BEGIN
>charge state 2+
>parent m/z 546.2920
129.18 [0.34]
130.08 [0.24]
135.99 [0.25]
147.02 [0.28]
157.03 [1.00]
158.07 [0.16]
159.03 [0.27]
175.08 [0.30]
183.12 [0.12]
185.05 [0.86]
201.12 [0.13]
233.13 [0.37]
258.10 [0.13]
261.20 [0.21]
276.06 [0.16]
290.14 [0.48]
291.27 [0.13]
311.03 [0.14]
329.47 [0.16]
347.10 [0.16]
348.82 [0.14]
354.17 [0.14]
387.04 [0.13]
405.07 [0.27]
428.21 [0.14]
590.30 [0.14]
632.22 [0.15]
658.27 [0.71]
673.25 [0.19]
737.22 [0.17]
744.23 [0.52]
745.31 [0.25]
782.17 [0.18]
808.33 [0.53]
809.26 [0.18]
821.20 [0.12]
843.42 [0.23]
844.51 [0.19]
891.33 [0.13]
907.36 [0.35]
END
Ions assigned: {"y1": 147.02, "a2": 157.03, "b2": 185.05, "y3": 347.10, "y5": 590.30, "y6": 737.22, "b7": 745.31, "y7": 808.33, "y7 M+1": 809.26, "y8": 907.36}
Likeliest peptide: ALVAM[Oxidation]NESLK
P(correct): 0.99
Modified residues: oxidation on M5
Mass error: +0.2 ppm
Share of listed intensity explained: 36%

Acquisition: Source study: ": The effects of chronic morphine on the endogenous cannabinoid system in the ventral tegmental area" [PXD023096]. Origin (species): Rattus norvegicus. Instrument | Orbitrap Fusion Lumos. The fragment scans are low resolution (about ±0.5 m/z).